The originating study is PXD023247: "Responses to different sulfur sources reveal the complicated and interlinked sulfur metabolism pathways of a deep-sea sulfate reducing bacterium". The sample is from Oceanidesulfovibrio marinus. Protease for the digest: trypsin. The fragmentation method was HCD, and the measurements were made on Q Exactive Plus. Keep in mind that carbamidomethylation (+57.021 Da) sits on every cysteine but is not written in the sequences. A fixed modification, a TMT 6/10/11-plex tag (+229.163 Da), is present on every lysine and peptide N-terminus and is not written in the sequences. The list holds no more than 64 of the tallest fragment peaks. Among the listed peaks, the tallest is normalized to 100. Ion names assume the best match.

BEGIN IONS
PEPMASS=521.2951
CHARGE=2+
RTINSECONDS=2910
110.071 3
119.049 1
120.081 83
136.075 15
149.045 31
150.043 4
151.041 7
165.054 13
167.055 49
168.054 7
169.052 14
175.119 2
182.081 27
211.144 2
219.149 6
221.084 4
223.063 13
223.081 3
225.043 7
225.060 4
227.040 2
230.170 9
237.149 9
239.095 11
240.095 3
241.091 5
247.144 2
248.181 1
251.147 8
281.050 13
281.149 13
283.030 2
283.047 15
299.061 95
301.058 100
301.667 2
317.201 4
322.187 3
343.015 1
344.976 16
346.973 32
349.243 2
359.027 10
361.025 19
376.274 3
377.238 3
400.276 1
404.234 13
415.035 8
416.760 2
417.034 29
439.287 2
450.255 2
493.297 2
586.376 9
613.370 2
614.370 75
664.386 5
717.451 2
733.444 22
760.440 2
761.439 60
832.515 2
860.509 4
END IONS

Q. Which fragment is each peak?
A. y1 at 182.081, y2 at 281.149, b1 at 317.201, b2 at 404.234, b4 at 614.370, b5 at 761.439, b6 at 860.509, a4 at 586.376, a5 at 733.444, a6 at 832.515, Imm-F at 120.081, Imm-Y at 136.075, intact tag at 230.170

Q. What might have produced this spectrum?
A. SSPLFVY [probable]